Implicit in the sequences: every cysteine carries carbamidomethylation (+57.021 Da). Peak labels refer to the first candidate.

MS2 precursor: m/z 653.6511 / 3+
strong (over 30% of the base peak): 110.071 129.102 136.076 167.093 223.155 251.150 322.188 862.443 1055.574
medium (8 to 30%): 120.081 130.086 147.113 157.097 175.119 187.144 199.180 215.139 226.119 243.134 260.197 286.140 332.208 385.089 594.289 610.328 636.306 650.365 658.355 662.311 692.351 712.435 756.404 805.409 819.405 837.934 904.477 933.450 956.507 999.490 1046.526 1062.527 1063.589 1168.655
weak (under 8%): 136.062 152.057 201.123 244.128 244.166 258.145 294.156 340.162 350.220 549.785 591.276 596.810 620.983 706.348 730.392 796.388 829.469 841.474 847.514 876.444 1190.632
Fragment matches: no assignments
Peptide candidates: no reliable match

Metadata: Organism: Borreliella burgdorferi. Recorded for this sample: run type: fraction series; strain: B31-5A4; extract: total proteome, high pH reversed-phase fractionation; fraction: fraction 5.